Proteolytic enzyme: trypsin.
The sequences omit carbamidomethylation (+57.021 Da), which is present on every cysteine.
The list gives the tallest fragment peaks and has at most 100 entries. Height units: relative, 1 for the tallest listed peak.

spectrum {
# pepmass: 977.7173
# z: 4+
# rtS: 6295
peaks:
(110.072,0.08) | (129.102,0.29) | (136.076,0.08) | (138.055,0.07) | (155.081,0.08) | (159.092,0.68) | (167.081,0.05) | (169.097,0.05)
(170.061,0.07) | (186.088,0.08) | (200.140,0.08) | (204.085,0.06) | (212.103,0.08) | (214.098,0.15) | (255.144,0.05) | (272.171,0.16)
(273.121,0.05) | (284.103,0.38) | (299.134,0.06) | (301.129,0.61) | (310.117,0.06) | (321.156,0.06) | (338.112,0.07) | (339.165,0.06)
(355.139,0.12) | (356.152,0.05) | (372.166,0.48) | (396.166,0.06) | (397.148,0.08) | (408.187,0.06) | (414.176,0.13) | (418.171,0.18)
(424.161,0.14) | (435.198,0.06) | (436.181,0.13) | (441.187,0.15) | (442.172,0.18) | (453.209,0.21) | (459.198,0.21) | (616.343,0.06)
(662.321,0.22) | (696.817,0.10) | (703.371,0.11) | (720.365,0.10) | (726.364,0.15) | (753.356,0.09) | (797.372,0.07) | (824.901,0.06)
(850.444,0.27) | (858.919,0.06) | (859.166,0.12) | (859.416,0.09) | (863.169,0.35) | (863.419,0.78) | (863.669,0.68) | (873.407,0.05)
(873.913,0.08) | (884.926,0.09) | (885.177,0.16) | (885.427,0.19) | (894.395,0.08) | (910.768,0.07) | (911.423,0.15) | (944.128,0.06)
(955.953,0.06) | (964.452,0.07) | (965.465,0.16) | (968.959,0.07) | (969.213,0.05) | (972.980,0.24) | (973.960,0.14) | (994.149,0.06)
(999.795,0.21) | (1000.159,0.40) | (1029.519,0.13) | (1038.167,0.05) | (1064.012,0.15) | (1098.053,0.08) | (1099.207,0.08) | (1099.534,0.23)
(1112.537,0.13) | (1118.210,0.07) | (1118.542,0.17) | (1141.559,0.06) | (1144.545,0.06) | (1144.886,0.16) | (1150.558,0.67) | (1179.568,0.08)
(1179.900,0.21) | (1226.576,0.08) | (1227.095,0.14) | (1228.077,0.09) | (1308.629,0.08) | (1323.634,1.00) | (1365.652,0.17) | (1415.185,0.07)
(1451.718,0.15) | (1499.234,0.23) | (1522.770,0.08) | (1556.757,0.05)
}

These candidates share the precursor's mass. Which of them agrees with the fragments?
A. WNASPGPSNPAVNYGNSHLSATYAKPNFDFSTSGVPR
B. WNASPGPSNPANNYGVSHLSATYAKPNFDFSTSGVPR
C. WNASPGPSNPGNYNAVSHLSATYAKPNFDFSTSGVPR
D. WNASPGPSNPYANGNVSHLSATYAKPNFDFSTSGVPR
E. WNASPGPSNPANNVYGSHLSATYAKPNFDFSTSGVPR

Option A: WNASPGPSNPAVNYGNSHLSATYAKPNFDFSTSGVPR. Matched fragment ions of the b and y series: 29 for A, 26 for B, 25 for C, 25 for D and 26 for E.

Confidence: almost certain, 99%
Fragment matches: 110.072 (immonium H), 136.076 (immonium Y), 155.081 (int(PG)), 159.092 (immonium W), 169.097 (int(PA)), 186.088 (int(NA)), 200.140 (int(AK)), 212.103 (int(NP)), 255.144 (y2-NH3), 272.171 (y2), 273.121 (int(NAS)), 284.103 (b2-NH3), 299.134 (int(PSN)), 301.129 (b2), 339.165 (int(SPGP)), 355.139 (b3-NH3), 372.166 (b3), 396.166 (int(GNSH)), 441.187 (b4-H2O), 442.172 (b4-NH3), 453.209 (int(PGPSN)), 459.198 (b4), 616.343 (y6), 662.321 (y12++), 703.371 (y7), 726.364 (y13++), 850.444 (y8), 884.926 (y16-H2O++), 885.427 (y16-NH3++), 910.768 (y25+++), 964.452 (y18-NH3++), 965.465 (y9), 972.980 (y18++), 1029.519 (y19++), 1098.053 (y20++), 1099.207 (y31+++), 1099.534 (y31+++ iso1), 1112.537 (y10), 1118.210 (y32+++), 1118.542 (y32+++ iso1), 1141.559 (y21++), 1150.558 (y33+++), 1179.568 (y34+++), 1179.900 (y34+++ iso1), 1226.576 (y11), 1227.095 (y23++), 1308.629 (y24++), 1323.634 (y12), 1365.652 (y25++), 1415.185 (y26++), 1451.718 (y13), 1499.234 (y28++), 1522.770 (y14)